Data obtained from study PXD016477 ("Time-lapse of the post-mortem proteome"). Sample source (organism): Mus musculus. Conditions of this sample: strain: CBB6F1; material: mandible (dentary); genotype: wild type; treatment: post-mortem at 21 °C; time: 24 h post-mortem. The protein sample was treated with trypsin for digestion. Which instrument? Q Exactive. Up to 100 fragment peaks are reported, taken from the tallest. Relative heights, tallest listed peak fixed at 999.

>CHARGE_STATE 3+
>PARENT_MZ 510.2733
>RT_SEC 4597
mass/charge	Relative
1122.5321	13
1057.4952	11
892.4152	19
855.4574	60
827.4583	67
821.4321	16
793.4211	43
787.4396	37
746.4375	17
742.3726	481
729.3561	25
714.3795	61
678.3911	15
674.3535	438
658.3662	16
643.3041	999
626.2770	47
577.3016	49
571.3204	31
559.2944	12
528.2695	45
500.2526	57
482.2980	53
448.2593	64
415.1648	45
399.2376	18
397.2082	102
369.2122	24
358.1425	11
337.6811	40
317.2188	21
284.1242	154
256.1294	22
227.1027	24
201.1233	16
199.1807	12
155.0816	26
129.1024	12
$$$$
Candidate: RLEEDVLPEMGIK (confidence 0.99)
Mods: none
Molecular formula: C66H113N17O22S
Monoisotopic mass: 1527.7967 Da
Precursor mass error: +0.9 ppm
Bond coverage: 7 of 12
Protein match: Serine protease inhibitor A3K (Serpina3k, P07759)
Residues: 322-334
Taxon: Mus musculus
Ion assignments: b5 at 643.30, b6 at 742.37, y6 at 674.35, a7 at 827.46, y4 at 448.26, a6 at 714.38, b7 at 855.46, y5 at 577.30, b5-17 at 626.28, int(PEMG) at 415.16, y6(2+) at 337.68, y7 at 787.44, int(PE) at 227.10, b4-17(2+) at 256.13, y3 at 317.22, b3 at 399.24, y1-18 at 129.10, y5-18 at 559.29, int(PEM) at 358.14